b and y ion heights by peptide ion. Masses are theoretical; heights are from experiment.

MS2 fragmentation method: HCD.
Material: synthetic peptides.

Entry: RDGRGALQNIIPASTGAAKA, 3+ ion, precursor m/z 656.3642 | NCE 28
218.150 | 25 = y2+
597.839 | 42 = b11++
681.884 | 8 = b13++
773.415 | 8 = y9+
804.434 | 25 = b16++
839.953 | 50 = b17++
875.471 | 100 = b18++

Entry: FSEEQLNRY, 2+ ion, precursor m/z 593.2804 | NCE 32
182.081 | 4 = y1+
235.108 | 38 = b2+
338.182 | 22 = y2+
364.150 | 9 = b3+
452.225 | 66 = y3+
493.193 | 9 = b4+
502.743 | 1 = b8++
565.309 | 77 = y4+
621.251 | 3 = b5+
693.368 | 82 = y5+
734.336 | 1 = b6+
822.410 | 96 = y6+
951.453 | 95 = y7+
1004.480 | 2 = b8+
1038.485 | 100 = y8+

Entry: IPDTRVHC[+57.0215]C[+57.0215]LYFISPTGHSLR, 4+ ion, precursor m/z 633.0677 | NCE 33
175.119 | 19 = y1+
211.144 | 11 = b2+
256.651 | 10 = y4++
285.161 | 7 = y5++
288.203 | 4 = y2+
326.171 | 3 = b3+
335.685 | 5 = y6++
375.235 | 15 = y3+
384.212 | 52 = y7++
427.728 | 27 = y8++
484.270 | 3 = y9++
490.243 | 3 = b8++
512.294 | 12 = y4+
569.315 | 42 = y5+
570.258 | 65 = b9++
626.800 | 35 = b10++
670.363 | 36 = y6+
708.332 | 53 = b11++
735.367 | 4 = y18+++
767.416 | 100 = y7+
781.866 | 37 = b12++
819.447 | 9 = b7+
838.408 | 7 = b13++
854.448 | 69 = y8+
967.532 | 20 = y9+
1114.600 | 16 = y10+
1277.664 | 7 = y11+